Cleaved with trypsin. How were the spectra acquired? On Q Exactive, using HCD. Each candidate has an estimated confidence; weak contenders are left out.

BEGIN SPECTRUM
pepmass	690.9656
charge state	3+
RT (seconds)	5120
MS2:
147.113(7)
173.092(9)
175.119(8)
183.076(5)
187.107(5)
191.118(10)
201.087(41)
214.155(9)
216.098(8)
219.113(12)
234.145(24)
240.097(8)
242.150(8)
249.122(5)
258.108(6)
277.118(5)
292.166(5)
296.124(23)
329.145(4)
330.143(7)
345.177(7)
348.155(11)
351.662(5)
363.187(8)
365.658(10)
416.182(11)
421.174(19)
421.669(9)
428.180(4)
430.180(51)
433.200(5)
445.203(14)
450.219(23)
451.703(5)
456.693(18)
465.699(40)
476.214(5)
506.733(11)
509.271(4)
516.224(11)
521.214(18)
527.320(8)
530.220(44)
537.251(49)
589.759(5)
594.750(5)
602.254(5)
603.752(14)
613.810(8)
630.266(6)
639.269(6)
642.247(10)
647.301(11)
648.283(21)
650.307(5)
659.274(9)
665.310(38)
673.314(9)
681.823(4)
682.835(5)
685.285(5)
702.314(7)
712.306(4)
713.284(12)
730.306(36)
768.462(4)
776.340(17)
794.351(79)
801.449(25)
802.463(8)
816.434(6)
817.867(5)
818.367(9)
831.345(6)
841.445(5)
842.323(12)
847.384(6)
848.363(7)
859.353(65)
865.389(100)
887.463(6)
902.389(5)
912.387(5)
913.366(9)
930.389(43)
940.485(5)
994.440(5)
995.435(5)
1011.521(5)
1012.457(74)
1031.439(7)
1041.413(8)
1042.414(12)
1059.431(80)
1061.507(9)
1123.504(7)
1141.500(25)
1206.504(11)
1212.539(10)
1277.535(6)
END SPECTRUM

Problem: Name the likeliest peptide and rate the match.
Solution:
  QDRDSGAEAEFAEQSSESK (prob. 99%)

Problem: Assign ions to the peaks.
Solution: 147.113 is y1 | 234.145 is y2 | 363.187 is y3 | 450.219 is y4 | 537.251 is y5 | 665.310 is y6 | 794.351 is y7 | 865.389 is y8 | 433.200 is y8++ | 1012.457 is y9 | 506.733 is y9++ | 1141.500 is y10 | 1212.539 is y11 | 602.254 is b5 | 659.274 is b6 | 330.143 is b6++ | 730.306 is b7 | 365.658 is b7++ | 859.353 is b8 | 430.180 is b8++ | 930.389 is b9 | 465.699 is b9++ | 1059.431 is b10 | 530.220 is b10++ | 1206.504 is b11 | 603.752 is b11++ | 1277.535 is b12 | 639.269 is b12++ | 345.177 is y3-H2O | 173.092 is y3-H2O++ | 647.301 is y6-H2O | 648.283 is y6-NH3 | 776.340 is y7-H2O | 847.384 is y8-H2O | 848.363 is y8-NH3 | 994.440 is y9-H2O | 995.435 is y9-NH3 | 642.247 is b6-NH3 | 712.306 is b7-H2O | 713.284 is b7-NH3 | 842.323 is b8-NH3 | 421.174 is b8-H2O++ | 421.669 is b8-NH3++ | 912.387 is b9-H2O | 913.366 is b9-NH3 | 456.693 is b9-H2O++ | 1041.413 is b10-H2O | 1042.414 is b10-NH3 | 521.214 is b10-H2O++ | 594.750 is b11-H2O++ | 630.266 is b12-H2O++ | 216.098 is a2 | 702.314 is a7 | 1031.439 is a10 | 685.285 is p-NH3+++ | 183.076 is internal AE-H2O | 191.118 is internal FA-CO | 201.087 is internal AE | 219.113 is internal FA | 240.097 is internal EQ-H2O | 249.122 is internal EF-CO | 258.108 is internal EQ | 277.118 is internal EF | 329.145 is internal AEQ | 348.155 is internal AEF | 476.214 is internal FAEQ

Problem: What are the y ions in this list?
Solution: y1, y2, y3, y4, y5, y6, y7, y8, y9, y10 and y11.

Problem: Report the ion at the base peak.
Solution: mz=865.389; ion=y8; description=the last 8 residues (AEQSSESK), charge 1+